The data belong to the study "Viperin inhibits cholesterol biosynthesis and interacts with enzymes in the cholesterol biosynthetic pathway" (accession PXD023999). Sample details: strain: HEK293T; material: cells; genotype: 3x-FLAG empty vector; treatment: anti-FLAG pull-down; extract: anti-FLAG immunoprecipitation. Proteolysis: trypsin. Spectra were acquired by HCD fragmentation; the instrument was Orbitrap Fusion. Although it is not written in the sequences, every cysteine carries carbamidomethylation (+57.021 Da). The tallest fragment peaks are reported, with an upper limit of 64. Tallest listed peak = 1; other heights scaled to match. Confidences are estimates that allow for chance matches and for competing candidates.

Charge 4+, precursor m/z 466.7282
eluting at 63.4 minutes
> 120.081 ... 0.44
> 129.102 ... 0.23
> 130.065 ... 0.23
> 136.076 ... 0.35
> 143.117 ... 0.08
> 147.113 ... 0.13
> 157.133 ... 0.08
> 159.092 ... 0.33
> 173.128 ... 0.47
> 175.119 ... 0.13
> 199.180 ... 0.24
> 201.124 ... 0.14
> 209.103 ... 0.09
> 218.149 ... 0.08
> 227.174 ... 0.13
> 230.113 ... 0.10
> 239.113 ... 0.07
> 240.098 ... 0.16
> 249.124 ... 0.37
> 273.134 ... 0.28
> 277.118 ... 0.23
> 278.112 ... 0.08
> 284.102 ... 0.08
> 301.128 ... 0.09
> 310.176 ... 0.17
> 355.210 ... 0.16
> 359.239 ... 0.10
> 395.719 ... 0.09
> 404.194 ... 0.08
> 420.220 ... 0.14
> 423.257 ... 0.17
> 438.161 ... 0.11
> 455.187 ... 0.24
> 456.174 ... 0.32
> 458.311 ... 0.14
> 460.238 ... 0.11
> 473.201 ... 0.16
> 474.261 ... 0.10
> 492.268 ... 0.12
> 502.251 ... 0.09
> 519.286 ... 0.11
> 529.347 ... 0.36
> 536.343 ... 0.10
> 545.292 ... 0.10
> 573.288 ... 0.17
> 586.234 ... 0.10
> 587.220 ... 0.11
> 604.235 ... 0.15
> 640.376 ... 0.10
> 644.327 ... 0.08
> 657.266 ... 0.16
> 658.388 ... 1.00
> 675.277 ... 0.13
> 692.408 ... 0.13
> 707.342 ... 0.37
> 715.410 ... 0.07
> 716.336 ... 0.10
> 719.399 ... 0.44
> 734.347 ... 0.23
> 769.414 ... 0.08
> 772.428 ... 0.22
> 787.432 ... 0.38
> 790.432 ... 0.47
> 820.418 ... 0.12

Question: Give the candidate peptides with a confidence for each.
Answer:
1) QQTDMAVNWAGGLHHAK: 0.99

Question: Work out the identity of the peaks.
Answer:
790.432 y8
719.399 y7
159.092 immonium W
456.174 b4-NH3
455.187 b4-H2O
129.102 y1-H2O
657.266 b6-H2O
355.210 y3
240.098 b2-NH3
473.201 b4
604.235 b5
201.124 y2-NH3
147.113 y1
675.277 b6
492.268 y4
587.220 b5-NH3
586.234 b5-H2O
474.261 y4-H2O
395.719 y8++
218.149 y2
239.113 b2-H2O

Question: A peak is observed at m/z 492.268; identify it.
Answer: m/z 492.268 is identified as y4, representing the last 4 residues (HHAK), charge 1+.

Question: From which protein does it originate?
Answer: Histone deacetylase 2 (HDAC2, Q92769), residues 128 to 144.

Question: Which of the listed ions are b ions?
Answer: b4, b5 and b6.

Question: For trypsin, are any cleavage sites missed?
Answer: No site was missed.